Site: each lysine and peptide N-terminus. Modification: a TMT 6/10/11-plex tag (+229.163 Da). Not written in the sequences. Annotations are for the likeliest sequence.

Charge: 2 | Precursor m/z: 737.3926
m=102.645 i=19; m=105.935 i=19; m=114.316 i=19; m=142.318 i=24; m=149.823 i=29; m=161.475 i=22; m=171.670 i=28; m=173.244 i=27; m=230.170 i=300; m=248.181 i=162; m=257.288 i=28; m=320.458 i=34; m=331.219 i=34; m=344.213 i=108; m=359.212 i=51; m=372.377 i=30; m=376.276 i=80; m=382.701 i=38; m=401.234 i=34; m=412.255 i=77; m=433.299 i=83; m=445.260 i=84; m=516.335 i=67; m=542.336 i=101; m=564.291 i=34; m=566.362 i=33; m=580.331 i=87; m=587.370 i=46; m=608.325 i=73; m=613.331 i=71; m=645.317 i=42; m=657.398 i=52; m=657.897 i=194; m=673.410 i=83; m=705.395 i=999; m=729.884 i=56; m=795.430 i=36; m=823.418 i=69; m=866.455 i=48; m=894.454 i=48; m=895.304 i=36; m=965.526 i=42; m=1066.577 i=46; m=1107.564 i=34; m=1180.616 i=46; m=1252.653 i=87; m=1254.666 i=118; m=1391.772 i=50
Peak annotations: y1 +K 376.276, y2 +G 433.299, y3 +M(+15.99) 580.331, y6 +QSA 866.455, b1 +N 344.213, b2 +T 445.260, b3 +Y 608.325, b5 +QS 823.418, b6 +A 894.454, y3-CH4SO 516.335, y4-CH4SO 587.370, y7-CH4SO 965.526, y8-CH4SO 1066.577, p-CH4SO(2+) 705.395, whole tag 230.170
Call: NTYQSAM(+15.99)GK
Assignment confidence: 99%
Mods: oxidation on M7; Molecular formula: C57[13C]8H106N14[15N]2O20S; Error: +0.5 ppm; Backbone bonds with an ion: 7 of 8; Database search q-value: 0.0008; From protein: DNA-directed RNA polymerase subunit beta (POLR2B, A0A8I3NPE6); Order not fixed by the main ion series: Q4-S5

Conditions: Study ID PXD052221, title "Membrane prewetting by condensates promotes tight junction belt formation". The analysed material came from Canis lupus familiaris. Sample conditions: strain: MDCK-II. The peptides come from proteins digested with trypsin. Instrument of acquisition: Orbitrap Fusion Lumos.